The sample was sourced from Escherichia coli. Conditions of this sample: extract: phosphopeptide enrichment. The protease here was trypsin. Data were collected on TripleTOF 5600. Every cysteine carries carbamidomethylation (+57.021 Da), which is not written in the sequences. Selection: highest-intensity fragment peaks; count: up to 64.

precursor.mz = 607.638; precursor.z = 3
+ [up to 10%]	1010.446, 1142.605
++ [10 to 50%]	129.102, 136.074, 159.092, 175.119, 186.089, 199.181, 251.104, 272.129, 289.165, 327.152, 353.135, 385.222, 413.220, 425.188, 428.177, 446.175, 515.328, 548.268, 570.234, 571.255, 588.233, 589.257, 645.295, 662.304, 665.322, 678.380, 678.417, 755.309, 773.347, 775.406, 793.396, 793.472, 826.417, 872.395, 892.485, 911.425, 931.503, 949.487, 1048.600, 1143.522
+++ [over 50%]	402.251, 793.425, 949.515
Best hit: DSWGAAGQVGVDYLINR [secure, 99%]
Intensity explained: 63% | Backbone bonds with an ion: 11 of 16 | Organism: Escherichia coli | Residues the ladder does not order: D1-G4, G7-Q8
Identified fragments: Imm-Y = 136.074, Imm-W = 159.092, y(1) = 175.119, int(GQ) = 186.089, y(2) = 289.165, y(3)-NH3 = 385.222, y(3) = 402.251, b(4) = 446.175, y(4) = 515.328, b(6)-H2O = 570.234, b(6) = 588.233, y(5) = 678.380, b(8)-H2O = 755.309, y(6)-H2O = 775.406, y(6) = 793.425, b(9) = 872.395, y(7) = 892.485, y(8)-H2O = 931.503, y(8) = 949.515, y(9) = 1048.600, b(12) = 1143.522